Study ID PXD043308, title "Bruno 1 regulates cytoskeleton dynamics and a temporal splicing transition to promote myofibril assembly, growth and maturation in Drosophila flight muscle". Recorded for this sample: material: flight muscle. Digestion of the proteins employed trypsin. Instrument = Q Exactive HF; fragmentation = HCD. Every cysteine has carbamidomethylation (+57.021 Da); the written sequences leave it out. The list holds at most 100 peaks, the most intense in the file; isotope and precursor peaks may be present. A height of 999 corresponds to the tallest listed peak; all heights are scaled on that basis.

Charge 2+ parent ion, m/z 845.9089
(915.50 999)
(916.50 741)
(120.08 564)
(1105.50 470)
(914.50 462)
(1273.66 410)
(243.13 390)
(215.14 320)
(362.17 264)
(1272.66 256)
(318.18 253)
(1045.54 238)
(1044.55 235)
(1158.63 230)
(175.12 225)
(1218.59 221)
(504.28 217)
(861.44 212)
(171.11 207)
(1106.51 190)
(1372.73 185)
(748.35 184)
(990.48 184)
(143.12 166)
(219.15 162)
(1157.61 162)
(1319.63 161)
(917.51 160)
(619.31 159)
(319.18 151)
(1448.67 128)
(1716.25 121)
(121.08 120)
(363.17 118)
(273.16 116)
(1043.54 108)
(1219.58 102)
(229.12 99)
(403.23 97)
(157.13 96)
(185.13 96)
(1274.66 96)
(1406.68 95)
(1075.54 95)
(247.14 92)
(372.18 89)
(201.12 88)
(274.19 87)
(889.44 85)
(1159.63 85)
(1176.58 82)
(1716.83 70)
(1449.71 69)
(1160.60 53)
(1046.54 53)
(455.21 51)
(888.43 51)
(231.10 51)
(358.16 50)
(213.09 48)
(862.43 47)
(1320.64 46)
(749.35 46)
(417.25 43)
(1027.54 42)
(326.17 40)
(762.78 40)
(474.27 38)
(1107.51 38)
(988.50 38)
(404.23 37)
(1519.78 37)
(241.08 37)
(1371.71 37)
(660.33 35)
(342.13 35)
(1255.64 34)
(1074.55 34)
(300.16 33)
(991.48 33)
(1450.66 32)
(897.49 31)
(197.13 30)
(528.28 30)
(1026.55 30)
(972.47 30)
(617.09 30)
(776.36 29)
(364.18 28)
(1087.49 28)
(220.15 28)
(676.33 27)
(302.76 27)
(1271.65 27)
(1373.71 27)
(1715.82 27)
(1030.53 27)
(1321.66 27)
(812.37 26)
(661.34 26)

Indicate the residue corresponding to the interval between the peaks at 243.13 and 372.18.
The separation is 129.05, consistent with glutamine (Q) with deamidation at residue mass 129.04.

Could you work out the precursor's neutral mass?
Multiplying (m/z − 1.00728) by 2 gives a neutral mass of 1689.803 Da.

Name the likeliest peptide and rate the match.
LEQ[Deamidated]TLDELEDSLER - confident, 99%

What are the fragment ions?
175.12 [y(1)], 215.14 [a(2)], 243.13 [b(2)], 372.18 [b(3)], 417.25 [y(3)], 455.21 [b(4)-H2O], 504.28 [y(4)], 619.31 [y(5)], 748.35 [y(6)], 749.35 [y(6) 13C], 812.37 [b(7)-H2O], 861.44 [y(7)], 972.47 [y(8)-H2O], 990.48 [y(8)], 991.48 [y(8) 13C], 1087.49 [y(9)-H2O], 1105.50 [y(9)], 1106.51 [y(9) 13C], 1107.51 [y(9) 13C2], 1218.59 [y(10)], 1319.63 [y(11)], 1320.64 [y(11) 13C], 1448.67 [y(12)]

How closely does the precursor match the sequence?
Theoretical m/z 845.9045; mass error +5.2 ppm.

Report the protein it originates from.
Myosin heavy chain, muscle (Mhc, P05661), residues 1026 to 1039; number of other genes with the same peptide: 2.